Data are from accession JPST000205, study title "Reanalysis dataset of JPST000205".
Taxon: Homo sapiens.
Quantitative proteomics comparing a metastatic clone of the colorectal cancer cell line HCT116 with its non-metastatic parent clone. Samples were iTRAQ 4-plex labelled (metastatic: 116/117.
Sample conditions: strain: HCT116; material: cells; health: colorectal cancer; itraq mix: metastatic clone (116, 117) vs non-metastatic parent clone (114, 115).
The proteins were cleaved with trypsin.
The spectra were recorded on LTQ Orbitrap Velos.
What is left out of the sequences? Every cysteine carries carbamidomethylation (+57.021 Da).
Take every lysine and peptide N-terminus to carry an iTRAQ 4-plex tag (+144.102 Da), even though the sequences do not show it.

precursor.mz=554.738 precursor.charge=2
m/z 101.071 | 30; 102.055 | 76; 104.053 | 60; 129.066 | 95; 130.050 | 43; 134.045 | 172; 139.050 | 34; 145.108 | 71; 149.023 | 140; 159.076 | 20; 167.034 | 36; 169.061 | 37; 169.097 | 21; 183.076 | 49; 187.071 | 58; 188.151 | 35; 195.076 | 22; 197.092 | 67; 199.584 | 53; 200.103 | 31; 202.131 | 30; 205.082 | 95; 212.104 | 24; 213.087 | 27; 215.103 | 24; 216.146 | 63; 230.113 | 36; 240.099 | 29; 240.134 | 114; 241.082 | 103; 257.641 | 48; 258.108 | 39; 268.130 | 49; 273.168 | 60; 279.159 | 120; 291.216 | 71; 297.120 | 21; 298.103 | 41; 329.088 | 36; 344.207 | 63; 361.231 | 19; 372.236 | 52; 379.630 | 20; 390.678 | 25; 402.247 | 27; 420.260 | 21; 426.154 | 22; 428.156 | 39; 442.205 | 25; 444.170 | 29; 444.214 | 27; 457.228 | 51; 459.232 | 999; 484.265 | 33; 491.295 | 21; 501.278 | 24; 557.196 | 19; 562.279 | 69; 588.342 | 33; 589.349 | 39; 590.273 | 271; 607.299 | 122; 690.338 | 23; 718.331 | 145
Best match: AQDMQEGAD
Reliability: confident, 99%
Elemental formula: C40[13C]3H69N12[15N]O19S; Theoretical neutral mass: 1107.4624 Da; Intensity explained: 56%; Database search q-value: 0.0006; Order taken from the database: E6-G7
Labelled peaks: 101.071: imm Q; 102.055: imm E; 104.053: imm M; 129.066: int(GA); 134.045: y(1); 145.108: whole tag; 187.071: y(2)-H2O; 188.151: a(1); 205.082: y(2); 216.146: b(1); 230.113: int(QE-CO); 240.099: int(QE-H2O); 258.108: int(QE); 344.207: b(2); 442.205: b(3)-NH3; 459.232: b(3); 562.279: a(4); 590.273: b(4); 690.338: a(5); 718.331: b(5)